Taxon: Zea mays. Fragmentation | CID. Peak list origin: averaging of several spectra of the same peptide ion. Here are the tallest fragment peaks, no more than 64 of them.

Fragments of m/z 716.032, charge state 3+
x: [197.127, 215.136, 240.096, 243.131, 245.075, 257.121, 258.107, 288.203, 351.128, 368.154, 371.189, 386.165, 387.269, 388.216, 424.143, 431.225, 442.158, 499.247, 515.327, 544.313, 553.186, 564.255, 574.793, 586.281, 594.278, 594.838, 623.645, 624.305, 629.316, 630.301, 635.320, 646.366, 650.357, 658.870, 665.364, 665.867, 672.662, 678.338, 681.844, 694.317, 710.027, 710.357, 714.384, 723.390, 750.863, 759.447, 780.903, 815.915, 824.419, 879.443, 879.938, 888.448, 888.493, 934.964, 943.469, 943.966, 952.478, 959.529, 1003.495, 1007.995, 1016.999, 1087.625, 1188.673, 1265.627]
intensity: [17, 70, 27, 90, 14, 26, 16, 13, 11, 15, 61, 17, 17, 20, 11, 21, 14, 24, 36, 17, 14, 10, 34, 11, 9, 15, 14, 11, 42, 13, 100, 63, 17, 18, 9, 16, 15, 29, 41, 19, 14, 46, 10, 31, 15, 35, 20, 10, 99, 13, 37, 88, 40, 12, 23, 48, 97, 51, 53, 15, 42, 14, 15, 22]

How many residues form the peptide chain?
Residue count: 18.

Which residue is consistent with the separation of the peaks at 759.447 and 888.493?
The match is glutamate (E): gap 129.046, residue mass 129.043.

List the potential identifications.
IEQQSDEQTKAEIMQVLR (confidence 99%)

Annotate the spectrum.
- y2, 288.20
- y3, 387.27
- y4, 515.33
- y5, 646.37
- y6, 759.45
- y7, 888.49
- y8, 959.53
- y9, 1087.63
- y9^2, 544.31
- y10, 1188.67
- y10^2, 594.84
- y11^2, 658.87
- y12^2, 723.39
- y13^2, 780.90
- y14^2, 824.42
- y15^2, 888.45
- y16^2, 952.48
- y16^3, 635.32
- y17^2, 1017.00
- y17^3, 678.34
- b2, 243.13
- b3, 371.19
- b4, 499.25
- b5, 586.28
- b10^2, 594.28
- b12^2, 694.32
- b13^2, 750.86
- y11-17^2, 650.36
- y12-18^2, 714.38
- y15-18^2, 879.44
- y15-17^2, 879.94
- y16-18^2, 943.47
- y16-17^2, 943.97
- y17-18^2, 1008.00
- a2, 215.14
- prec-18^3, 710.03
- prec-17^3, 710.36
- int. EQ-18, 240.10
- int. DE, 245.08
- int. QQ, 257.12
- int. EQ, 258.11
- int. EQQ-18, 368.15
- int. EQQ, 386.17